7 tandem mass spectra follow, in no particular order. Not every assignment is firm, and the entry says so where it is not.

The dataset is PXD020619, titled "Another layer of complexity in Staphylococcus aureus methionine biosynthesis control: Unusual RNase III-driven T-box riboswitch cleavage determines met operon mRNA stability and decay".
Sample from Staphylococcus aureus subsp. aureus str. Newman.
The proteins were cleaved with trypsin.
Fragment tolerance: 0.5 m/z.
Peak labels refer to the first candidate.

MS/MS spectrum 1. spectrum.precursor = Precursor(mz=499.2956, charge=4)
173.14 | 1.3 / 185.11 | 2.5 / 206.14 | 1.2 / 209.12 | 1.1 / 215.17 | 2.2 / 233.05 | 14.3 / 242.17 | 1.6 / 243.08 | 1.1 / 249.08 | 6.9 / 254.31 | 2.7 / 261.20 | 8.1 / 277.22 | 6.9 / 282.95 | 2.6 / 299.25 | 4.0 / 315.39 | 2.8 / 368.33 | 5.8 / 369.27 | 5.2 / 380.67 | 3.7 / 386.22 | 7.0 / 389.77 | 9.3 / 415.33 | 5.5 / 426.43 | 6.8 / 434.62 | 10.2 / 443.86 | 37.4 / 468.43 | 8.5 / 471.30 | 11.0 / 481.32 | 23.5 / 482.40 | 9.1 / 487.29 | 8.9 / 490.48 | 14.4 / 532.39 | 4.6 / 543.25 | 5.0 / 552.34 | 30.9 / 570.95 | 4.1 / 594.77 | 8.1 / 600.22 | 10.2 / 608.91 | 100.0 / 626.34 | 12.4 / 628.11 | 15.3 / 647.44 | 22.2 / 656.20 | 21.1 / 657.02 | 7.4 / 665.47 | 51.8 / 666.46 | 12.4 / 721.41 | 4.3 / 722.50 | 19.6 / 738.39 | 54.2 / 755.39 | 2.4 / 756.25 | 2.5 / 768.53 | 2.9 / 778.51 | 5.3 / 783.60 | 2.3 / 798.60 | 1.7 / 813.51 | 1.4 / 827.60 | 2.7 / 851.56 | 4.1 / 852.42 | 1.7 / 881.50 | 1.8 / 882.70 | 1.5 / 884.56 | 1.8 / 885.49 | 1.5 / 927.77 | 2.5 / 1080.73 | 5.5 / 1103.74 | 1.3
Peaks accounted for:
y2	254.31
y8	778.51
y8++	389.77
b5	532.39
b10++	552.34
b11++	608.91
b14++	722.50
b4-H2O	415.33
b10-H2O++	543.25
b11-H2O++ or b11-NH3++	600.22
b6 or y7-H2O	647.44
y7 or b12++	665.47
Possible peptides:
1. AQK[Label:13C(6)15N(2)]PVDNITQIIGGTPVVK[Label:13C(6)15N(2)] (very likely, 85%)
Modified residues: a heavy SILAC label on K3 and a heavy SILAC label on K19; Elemental formula: C76[13C]12H152N20[15N]4O27; Precursor error: -0.5 ppm; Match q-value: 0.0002; Protein: Cysteine synthase (cysK, P63870)

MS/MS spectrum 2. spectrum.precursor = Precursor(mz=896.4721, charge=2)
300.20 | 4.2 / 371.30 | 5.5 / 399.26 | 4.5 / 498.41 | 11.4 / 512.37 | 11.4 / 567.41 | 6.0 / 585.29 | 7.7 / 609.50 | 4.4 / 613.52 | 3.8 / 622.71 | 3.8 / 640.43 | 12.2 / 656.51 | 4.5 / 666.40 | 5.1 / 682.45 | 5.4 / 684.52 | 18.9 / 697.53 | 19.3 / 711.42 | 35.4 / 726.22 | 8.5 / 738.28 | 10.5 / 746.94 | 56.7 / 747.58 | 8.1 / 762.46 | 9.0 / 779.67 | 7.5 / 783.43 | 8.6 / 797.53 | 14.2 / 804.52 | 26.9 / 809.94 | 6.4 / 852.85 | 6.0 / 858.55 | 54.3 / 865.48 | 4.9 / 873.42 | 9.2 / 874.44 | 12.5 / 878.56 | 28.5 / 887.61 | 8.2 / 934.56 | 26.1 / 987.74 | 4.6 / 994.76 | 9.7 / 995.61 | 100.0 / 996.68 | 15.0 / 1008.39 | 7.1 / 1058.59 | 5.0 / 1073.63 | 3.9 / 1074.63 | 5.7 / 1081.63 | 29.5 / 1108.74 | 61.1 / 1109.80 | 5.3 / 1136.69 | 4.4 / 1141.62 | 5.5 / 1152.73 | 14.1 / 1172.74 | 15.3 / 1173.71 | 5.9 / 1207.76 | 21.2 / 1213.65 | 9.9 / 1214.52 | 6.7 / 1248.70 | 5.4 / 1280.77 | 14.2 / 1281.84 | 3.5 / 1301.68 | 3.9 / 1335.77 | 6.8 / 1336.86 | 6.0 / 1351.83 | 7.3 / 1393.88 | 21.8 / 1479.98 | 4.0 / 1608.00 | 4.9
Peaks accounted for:
y4	512.37
y5	640.43
y6	711.42
y7	858.55
y8	995.61
y8++	498.41
y9	1108.74
y10	1207.76
y12	1393.88
y12++	697.53
y13++	746.94
b3	300.20
b4	399.26
b6	585.29
b7	684.52
b8	797.53
b9	934.56
b10	1081.63
b11	1152.73
b12	1280.77
b13	1351.83
b14	1479.98
b6-H2O	567.41
b7-H2O	666.40
a4	371.30
a7	656.51
y14++ or b15++	804.52
parent-H2O++	887.61
y8 isotope	996.68
y9 isotope	1109.80
b12 isotope	1281.84
Possible peptides:
1. LADVGEVIHFAQAQQR[Label:13C(6)15N(4)] (near certain, 99%)
Modified residues: a heavy SILAC label on R16; Elemental formula: C72[13C]6H124N20[15N]4O24; Precursor error: -0.4 ppm; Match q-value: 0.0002; Protein: Anthranilate/para-aminobenzoate synthase component I (pabB, A0A0H3K7H3)

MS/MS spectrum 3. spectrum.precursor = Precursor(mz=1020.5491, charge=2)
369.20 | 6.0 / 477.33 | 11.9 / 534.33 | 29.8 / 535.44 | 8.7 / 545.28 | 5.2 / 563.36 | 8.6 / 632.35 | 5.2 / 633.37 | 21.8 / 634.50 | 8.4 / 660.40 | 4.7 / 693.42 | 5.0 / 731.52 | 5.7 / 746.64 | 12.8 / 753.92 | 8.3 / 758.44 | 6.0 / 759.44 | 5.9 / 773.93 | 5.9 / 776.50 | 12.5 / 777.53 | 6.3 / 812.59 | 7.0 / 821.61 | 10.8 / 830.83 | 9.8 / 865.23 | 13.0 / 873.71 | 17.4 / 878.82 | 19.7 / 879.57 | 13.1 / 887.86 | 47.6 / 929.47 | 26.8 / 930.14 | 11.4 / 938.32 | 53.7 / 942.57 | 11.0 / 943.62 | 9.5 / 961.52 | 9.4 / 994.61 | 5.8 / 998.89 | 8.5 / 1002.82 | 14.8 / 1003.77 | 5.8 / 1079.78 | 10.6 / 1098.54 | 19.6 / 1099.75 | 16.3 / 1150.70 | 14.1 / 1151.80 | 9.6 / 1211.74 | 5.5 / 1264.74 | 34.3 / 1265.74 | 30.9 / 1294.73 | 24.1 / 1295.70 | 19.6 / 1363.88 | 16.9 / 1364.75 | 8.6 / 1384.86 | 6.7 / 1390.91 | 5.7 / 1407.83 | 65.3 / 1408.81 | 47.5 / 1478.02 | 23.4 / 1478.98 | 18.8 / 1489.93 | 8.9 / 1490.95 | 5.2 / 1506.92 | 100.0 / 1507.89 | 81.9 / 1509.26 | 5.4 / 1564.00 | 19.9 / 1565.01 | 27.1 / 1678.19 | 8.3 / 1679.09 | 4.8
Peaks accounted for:
y4	477.33
y5	534.33
y6	633.37
y7	746.64
y9	942.57
y10	1079.78
y11	1150.70
y12	1264.74
y13	1363.88
y14	1478.02
y16	1678.19
b5	563.36
b7	776.50
b9	961.52
b10	1098.54
b12	1294.73
b13	1407.83
b14	1506.92
b15	1564.00
b17++	887.86
b18++	938.32
b5-H2O	545.28
b6-NH3	660.40
b7-H2O	758.44
b13-NH3	1390.91
b14-NH3	1489.93
y5 isotope	535.44
y6 isotope	634.50
b7 isotope	777.53
y11 isotope	1151.80
y12 isotope	1265.74
b12 isotope	1295.70
y13 isotope	1364.75
b13 isotope	1408.81
y14 isotope	1478.98
b14-NH3 isotope	1490.95
b14 isotope	1507.89
y16 isotope	1679.09
Possible peptides:
1. YAQSLNVNAHPVIVGPITF (near certain, 99%)
Modified residues: none; Elemental formula: C95H146N24O26; Precursor error: -0.2 ppm; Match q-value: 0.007; Protein: 5-methyltetrahydropteroyltriglutamate--homocysteine methyltransferase (metE, A6QE38)

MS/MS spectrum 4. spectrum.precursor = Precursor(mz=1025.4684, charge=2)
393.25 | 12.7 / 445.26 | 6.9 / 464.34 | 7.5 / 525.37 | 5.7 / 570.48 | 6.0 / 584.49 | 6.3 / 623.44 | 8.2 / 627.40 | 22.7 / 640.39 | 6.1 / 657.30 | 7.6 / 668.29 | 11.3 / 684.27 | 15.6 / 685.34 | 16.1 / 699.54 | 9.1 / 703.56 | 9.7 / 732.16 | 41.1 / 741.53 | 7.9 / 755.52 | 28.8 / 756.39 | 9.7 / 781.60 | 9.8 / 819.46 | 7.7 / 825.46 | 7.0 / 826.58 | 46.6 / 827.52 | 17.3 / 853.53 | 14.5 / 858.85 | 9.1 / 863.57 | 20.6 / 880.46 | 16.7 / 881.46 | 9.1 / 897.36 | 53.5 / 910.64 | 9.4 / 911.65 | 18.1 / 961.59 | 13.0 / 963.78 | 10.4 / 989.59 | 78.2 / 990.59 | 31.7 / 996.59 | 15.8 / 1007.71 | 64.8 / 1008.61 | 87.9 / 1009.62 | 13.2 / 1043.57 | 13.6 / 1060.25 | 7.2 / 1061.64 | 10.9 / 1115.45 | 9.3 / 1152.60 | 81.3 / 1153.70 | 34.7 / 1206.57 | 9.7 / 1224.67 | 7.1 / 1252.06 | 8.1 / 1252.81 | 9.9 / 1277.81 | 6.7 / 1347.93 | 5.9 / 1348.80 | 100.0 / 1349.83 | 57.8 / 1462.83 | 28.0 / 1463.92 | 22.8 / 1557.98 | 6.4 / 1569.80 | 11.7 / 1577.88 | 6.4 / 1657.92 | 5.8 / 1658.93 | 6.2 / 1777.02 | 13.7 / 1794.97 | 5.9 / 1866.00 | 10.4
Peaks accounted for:
y3	393.25
y4	464.34
y5	627.40
y6	755.52
y7	826.58
y8	989.59
y9	1152.60
y11	1348.80
y12	1462.83
y12++	732.16
y13	1577.88
y14++	853.53
y15++	897.36
b9	1061.64
b10	1224.67
b14	1657.92
b15	1794.97
b16	1866.00
b5-H2O	570.48
b6-H2O	684.27
b6-NH3	685.34
b8-H2O	880.46
b9-H2O	1043.57
b10-H2O	1206.57
b11-H2O	1277.81
b13-NH3	1569.80
a4	445.26
y6 isotope	756.39
y7 isotope	827.52
y8 isotope	990.59
y9 isotope	1153.70
y11 isotope	1349.83
y12 isotope	1463.92
b14 isotope	1658.93
Possible peptides:
1. EQSQDNPVYYAQYAHAR[Label:13C(6)15N(4)] (near certain, 99%)
Modified residues: a heavy SILAC label on R17; Elemental formula: C83[13C]6H126N22[15N]4O30; Precursor error: +0.3 ppm; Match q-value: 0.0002; Protein: Arginine--tRNA ligase (argS, A6QER9)

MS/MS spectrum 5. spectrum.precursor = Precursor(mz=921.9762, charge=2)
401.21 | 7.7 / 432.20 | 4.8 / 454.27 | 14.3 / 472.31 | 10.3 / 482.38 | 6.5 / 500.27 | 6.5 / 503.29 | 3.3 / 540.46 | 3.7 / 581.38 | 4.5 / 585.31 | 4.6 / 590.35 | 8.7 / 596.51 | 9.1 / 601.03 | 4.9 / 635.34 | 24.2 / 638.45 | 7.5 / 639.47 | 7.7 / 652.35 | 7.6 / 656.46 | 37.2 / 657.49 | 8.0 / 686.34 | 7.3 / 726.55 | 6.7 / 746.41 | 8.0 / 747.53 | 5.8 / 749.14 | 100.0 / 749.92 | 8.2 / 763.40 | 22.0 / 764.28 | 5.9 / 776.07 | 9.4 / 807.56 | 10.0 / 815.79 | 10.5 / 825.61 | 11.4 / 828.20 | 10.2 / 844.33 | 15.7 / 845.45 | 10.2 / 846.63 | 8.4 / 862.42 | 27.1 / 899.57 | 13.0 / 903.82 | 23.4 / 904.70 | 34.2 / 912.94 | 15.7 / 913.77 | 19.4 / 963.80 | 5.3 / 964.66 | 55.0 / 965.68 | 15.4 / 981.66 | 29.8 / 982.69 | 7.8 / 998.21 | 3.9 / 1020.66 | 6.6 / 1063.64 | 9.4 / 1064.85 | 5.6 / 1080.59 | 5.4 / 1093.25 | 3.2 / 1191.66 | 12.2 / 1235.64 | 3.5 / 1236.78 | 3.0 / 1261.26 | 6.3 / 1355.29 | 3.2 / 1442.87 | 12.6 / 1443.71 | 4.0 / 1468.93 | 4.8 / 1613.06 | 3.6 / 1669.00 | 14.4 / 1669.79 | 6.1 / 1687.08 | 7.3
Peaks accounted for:
y3	401.21
y5	656.46
y8	981.66
y9	1080.59
y14++	815.79
y15	1687.08
b5	472.31
b6	635.34
b7	763.40
b8	862.42
b13	1442.87
b15	1669.00
y4-NH3	540.46
y5-H2O	638.45
y5-NH3	639.47
y8-NH3	964.66
y8-H2O++	482.38
y9-NH3	1063.64
y10-NH3	1191.66
y12-NH3	1468.93
b5-H2O	454.27
b7-NH3	746.41
y15++ or b8-H2O	844.33
parent-H2O++	912.94
y5 isotope	657.49
b7 isotope	764.28
y8-NH3 isotope	965.68
y8 isotope	982.69
b13 isotope	1443.71
Possible peptides:
1. [Carbamidomethyl]-VGGSNYQVPVEVRPER (likely, 70%)

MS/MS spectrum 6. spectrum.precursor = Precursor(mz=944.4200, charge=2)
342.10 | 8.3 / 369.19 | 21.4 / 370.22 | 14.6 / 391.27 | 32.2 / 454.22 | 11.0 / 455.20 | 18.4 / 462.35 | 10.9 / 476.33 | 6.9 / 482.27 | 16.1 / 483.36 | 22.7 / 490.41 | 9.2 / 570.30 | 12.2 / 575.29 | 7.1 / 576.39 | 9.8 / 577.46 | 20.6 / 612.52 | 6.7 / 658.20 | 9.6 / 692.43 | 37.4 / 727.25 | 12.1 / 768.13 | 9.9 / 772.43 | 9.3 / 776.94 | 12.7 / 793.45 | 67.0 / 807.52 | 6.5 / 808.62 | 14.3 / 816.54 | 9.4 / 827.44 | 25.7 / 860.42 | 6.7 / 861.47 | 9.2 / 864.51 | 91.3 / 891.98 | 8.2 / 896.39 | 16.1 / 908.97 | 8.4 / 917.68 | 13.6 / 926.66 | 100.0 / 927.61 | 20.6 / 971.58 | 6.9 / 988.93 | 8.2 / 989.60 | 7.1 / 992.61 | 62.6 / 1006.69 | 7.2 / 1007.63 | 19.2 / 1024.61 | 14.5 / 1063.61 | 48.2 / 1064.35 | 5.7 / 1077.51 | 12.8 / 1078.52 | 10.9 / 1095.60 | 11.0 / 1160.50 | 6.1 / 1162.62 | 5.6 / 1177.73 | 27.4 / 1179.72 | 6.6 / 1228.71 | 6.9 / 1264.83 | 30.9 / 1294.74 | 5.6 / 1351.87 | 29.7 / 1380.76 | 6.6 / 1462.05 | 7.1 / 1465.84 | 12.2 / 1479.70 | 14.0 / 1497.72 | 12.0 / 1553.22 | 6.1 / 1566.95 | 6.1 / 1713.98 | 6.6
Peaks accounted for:
y3	391.27
y4	490.41
y5	577.46
y6	692.43
y7	793.45
y8	864.51
y9	992.61
y10	1063.61
y11	1177.73
y12	1264.83
y13	1351.87
y14	1465.84
y15++	776.94
y16++	827.44
b9	896.39
b10	1024.61
b11	1095.60
b15	1497.72
b17	1713.98
y11-NH3	1160.50
y15-H2O++	768.13
y17-H2O++	891.98
b8-H2O	807.52
b10-H2O	1006.69
b11-H2O	1077.51
b12-NH3	1179.72
b13-NH3	1294.74
b14-H2O	1380.76
b15-H2O	1479.70
b16-H2O	1566.95
Possible peptides:
1. SFTSNSSNAQATDSVSER (near certain, 99%)
Modified residues: none; Elemental formula: C74H118N24O34; Precursor error: +0.6 ppm; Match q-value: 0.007

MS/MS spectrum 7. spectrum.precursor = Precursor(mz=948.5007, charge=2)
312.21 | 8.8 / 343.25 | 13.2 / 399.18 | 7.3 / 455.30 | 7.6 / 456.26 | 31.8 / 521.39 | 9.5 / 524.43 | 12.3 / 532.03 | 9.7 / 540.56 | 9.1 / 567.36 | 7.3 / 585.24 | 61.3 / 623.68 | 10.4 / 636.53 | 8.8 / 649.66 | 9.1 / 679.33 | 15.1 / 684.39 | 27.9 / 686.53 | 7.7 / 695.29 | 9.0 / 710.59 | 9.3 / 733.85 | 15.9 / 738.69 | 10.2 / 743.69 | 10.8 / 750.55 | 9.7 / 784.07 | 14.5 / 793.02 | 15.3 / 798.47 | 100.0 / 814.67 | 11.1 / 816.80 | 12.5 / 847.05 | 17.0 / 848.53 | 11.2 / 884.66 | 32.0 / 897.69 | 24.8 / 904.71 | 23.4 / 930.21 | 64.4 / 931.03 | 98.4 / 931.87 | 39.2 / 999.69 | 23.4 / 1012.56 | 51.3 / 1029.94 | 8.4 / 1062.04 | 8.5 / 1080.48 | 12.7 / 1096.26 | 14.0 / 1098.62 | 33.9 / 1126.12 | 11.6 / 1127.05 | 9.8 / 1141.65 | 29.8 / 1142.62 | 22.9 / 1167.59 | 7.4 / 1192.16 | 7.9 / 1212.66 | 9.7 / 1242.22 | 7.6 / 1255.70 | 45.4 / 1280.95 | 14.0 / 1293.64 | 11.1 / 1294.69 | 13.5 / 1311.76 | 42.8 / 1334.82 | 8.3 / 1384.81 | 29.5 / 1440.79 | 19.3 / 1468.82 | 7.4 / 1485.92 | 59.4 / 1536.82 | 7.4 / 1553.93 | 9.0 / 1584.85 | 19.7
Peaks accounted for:
y3	343.25
y4	456.26
y5	585.24
y6	684.39
y7	798.47
y8	897.69
y9	1012.56
y10	1141.65
y11	1255.70
y12	1384.81
y13	1485.92
y13++	743.69
y14	1584.85
y14++	793.02
b3	312.21
b8	884.66
b9	999.69
b10	1098.62
b11	1212.66
b12	1311.76
b13	1440.79
b14	1553.93
y5-H2O	567.36
y13-NH3	1468.82
b10-H2O	1080.48
b12-H2O	1293.64
b12-NH3	1294.69
b14-NH3	1536.82
y10 isotope	1142.62
Possible peptides:
1. VLVVTENEDVNVELSAR[Label:13C(6)15N(4)] (near certain, 99%)
Modified residues: a heavy SILAC label on R17; Elemental formula: C74[13C]6H136N18[15N]4O30; Precursor error: -0.4 ppm; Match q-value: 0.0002; Protein: Large ribosomal subunit protein uL4 (rplD, A6QJ91)